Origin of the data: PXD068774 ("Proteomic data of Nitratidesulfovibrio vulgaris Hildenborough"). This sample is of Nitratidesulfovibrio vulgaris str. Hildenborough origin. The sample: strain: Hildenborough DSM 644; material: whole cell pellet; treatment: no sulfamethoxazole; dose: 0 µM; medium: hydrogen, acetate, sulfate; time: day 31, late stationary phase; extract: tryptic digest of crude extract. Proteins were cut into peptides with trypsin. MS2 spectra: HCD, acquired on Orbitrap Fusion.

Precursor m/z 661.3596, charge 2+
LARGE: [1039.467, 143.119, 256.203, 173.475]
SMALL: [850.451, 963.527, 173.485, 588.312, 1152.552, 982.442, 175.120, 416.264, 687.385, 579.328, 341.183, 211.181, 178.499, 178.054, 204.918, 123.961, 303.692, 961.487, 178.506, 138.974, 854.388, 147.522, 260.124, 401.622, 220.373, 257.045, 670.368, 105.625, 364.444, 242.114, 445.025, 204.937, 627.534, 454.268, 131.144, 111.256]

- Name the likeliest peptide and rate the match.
  TGTVLYVGDGIAR (99%)

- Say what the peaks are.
  175.120 → y(1)+
242.114 → b(3)-H2O+
260.124 → b(3)+
341.183 → b(4)-H2O+
416.264 → y(4)+
454.268 → b(5)-H2O+
588.312 → y(6)+
670.368 → y(7)-NH3+
687.385 → y(7)+
850.451 → y(8)+
963.527 → y(9)+

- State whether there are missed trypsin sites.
  Missed sites: 0.

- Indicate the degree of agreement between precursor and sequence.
  Referenced to the computed m/z of 661.3592, the error is +0.7 ppm.